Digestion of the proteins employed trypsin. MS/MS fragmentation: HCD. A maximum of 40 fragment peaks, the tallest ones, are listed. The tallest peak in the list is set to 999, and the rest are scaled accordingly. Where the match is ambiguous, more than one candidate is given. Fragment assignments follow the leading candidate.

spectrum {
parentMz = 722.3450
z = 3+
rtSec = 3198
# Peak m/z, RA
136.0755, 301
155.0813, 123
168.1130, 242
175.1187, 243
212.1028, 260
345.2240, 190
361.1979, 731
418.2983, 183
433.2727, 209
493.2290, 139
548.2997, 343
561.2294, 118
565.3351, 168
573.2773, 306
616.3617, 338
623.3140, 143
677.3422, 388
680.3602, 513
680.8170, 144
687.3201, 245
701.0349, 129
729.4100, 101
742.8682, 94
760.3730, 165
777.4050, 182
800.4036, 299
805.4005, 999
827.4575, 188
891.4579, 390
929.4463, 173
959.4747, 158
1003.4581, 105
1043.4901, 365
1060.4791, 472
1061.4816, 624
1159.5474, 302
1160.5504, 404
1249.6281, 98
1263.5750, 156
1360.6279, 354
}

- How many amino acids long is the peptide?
  It has 15 residues.

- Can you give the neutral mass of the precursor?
  In daltons, 2164.013, from (m/z − 1.00728) × 3.

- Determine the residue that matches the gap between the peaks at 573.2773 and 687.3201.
  A gap of 114.0428 fits asparagine (N), residue mass 114.0429.

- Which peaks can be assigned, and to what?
  - 175.1187: y1 +R
- 361.1979: y2 +W
- 573.2773: y4 +PD
- 687.3201: y5 +N
- 800.4036: y6 +L
- 929.4463: y7 +E
- 1043.4901: y8 +N
- 1263.5750: y10 +GY
- 1360.6279: y11 +P
- 680.8170: y11^2
- 433.2727: b1 +[TMTpro]-Q
- 548.2997: b2 +D
- 677.3422: b3 +E
- 805.4005: b4 +Q
- 959.4747: b6 +PG
- 777.4050: a4
- 155.0813: int(PG)
- 212.1028: int(NP)
- 561.2294: int(PGYNE)
- 136.0755: Y immonium

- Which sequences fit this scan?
  * [TMTpro]-QDEQPGYNELNPDWR	very strong, 99%
Probable co-eluting peptide: [TMTpro]-IM[Oxidation]DPNIVGNEHYDVAR (3+, m/z 721.70): y3 345.2240, b2 565.3351, y5 623.3140, b3 680.3602, y6 760.3730, b5 891.4579, y8 1003.4581, y9 1060.4791, y10 1159.5474